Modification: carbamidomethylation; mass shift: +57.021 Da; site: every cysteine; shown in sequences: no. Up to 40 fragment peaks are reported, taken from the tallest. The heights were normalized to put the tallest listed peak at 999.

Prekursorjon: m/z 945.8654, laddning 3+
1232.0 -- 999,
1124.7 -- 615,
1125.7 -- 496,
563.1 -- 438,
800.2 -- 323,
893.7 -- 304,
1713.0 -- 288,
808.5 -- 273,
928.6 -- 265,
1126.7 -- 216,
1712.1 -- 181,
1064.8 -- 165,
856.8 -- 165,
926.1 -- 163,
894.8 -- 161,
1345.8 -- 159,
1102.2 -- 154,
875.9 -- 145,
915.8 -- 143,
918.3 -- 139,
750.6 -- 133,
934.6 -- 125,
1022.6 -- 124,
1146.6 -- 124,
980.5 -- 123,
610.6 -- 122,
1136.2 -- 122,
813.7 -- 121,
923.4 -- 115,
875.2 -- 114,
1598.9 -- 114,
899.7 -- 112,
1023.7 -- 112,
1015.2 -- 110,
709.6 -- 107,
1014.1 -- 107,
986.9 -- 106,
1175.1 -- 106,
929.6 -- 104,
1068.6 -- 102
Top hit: VVAVIGAVVDVQFDDALPQILNALEVK [good]
Precursor error: -1.8 ppm; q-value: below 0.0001; Precursor neutral mass: 2834.574 Da
Labelled peaks:
ion	m/z
y10++	563.1
b7	610.6
b8	709.6
b16++	800.2
b9	808.5
b17++	856.8
y8	899.7
b10	923.4
b11	1022.6
y10	1124.7
y10 isotope	1125.7
b23++	1175.1
b16	1598.9
b17	1712.1

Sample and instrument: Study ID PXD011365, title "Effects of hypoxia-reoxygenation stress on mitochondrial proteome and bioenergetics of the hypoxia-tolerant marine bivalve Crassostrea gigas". Species sampled: Magallana gigas. Sample conditions: material: gill mitochondria; extract: phosphoprotein-enriched mitochondrial proteins. Proteins were subjected to digestion with trypsin. Expect fragment mass errors of up to 0.5 m/z.